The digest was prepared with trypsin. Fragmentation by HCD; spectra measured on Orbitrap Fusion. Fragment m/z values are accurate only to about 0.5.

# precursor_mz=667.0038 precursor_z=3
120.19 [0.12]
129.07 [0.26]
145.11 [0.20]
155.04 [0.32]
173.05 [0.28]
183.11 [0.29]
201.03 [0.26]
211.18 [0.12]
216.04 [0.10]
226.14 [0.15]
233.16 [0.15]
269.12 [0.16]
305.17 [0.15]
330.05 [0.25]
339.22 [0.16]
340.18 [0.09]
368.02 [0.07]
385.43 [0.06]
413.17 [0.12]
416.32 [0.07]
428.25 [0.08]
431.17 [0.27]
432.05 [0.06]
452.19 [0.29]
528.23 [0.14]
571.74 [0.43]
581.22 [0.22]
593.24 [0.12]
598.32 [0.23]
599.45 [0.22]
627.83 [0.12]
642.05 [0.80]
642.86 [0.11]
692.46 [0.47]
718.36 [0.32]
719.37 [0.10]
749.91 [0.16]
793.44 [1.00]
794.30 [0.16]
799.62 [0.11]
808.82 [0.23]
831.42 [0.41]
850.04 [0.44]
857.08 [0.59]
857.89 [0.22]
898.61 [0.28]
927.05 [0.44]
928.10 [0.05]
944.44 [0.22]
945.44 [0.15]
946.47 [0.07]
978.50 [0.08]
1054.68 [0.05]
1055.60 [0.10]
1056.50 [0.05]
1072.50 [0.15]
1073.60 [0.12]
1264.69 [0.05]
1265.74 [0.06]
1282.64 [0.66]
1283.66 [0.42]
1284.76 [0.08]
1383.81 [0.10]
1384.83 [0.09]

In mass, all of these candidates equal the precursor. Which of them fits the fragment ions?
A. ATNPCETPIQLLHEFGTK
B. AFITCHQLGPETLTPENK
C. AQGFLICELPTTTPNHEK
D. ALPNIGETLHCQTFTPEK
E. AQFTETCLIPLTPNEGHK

A; ATNPCETPIQLLHEFGTK.

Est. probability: 0.99
Peak identities: 129.07 (y_1-H2O) | 145.11 (a_2) | 155.04 (b_2-H2O) | 173.05 (b_2) | 269.12 (b_3-H2O) | 305.17 (y_3) | 416.32 (y_7++) | 428.25 (y_11+++) | 452.19 (y_4) | 571.74 (y_15+++) | 581.22 (y_5) | 593.24 (y_10++) | 642.05 (y_11++) | 692.46 (y_12++) | 718.36 (y_6) | 719.37 (y_6 isotope) | 808.82 (y_14++) | 831.42 (y_7) | 857.08 (y_15++) | 927.05 (b_17++) | 944.44 (y_8) | 945.44 (y_8 isotope) | 1072.50 (y_9) | 1073.60 (y_9 isotope) | 1264.69 (y_11-H2O) | 1265.74 (y_11-NH3) | 1282.64 (y_11) | 1283.66 (y_11 isotope) | 1383.81 (y_12) | 1384.83 (y_12 isotope)